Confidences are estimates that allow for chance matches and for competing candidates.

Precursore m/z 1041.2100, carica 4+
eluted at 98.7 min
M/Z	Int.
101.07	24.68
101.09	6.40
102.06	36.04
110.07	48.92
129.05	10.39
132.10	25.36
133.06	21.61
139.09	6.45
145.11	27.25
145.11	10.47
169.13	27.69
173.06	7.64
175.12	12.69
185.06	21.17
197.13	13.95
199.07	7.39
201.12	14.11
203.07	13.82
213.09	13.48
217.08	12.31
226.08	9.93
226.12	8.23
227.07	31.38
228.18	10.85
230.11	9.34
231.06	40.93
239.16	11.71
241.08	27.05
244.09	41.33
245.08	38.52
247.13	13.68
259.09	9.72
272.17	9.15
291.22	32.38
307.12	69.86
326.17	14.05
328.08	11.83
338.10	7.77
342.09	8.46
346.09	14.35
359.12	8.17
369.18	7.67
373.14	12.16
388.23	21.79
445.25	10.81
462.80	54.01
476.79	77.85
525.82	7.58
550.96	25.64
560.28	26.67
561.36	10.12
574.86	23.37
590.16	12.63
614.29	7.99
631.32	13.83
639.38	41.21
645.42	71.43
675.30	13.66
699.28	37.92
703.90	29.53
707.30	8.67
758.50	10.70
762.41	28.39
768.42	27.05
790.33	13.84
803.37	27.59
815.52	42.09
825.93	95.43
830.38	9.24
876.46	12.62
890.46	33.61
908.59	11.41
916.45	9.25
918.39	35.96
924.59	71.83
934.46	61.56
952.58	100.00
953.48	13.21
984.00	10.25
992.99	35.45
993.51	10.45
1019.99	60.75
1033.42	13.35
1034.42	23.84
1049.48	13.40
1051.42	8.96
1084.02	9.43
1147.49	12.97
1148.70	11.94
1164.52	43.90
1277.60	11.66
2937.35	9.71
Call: (itraq4)-LK(itraq4)DLGHPVEEEDESGDQEDDDDEIDDGDK(itraq4)DQDI [firm]
Mods: an iTRAQ 4-plex tag on the N-terminus, an iTRAQ 4-plex tag on K2 and an iTRAQ 4-plex tag on K29
Monoisotopic mass: 4160.8155 Da
Precursor error: -1.1 ppm
Matched intensity: 70%
Bond coverage: 19 of 32
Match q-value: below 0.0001
Protein match: General vesicular transport factor p115 (Uso1, Q9Z1Z0)
Order taken from the database: L1-D3, P7-V8, S14-D16, E18-E23, G27-D28, K29-Q31
Labelled peaks: 132.10 y1+; 247.13 y2+; 762.41 y5+; 934.46 y7+; 1049.48 y8+; 1164.52 y9+; 1277.60 y10+; 645.42 b3+; 758.50 b4+; 815.52 b5+; 952.58 b6+; 476.79 b6++; 1148.70 b8+; 574.86 b8++; 639.38 b9++; 703.90 b10++; 768.42 b11++; 825.93 b12++; 550.96 b12+++; 890.46 b13++; 1019.99 b16++; 1084.02 b17++; 916.45 y7-H2O+; 1147.49 y9-NH3+; 953.48 b15-H2O++; 924.59 a6+; 169.13 int. PV-CO; 173.06 int. GD; 197.13 int. PV; 199.07 int. ES-H2O; 203.07 int. DD-CO; 217.08 int. ES; 227.07 int. ED-H2O; 231.06 int. DD; 241.08 int. EE-H2O; 244.09 int. DQ; 245.08 int. ED; 259.09 int. EE; 326.17 int. PVE; 346.09 int. DDD; 359.12 int. DQD; 373.14 int. DQE; 388.23 int. K(itraq4)D; 445.25 int. GDK(itraq4); 560.28 int. DGDK(itraq4); 631.32 int. DK(itraq4)DQ; 699.28 int. PVEEED; 101.07 immonium Q; 102.06 immonium E; 110.07 immonium H; 145.11 intact tag

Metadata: Species of origin: Mus musculus. Digestion protease: trypsin. Data were collected on Q Exactive.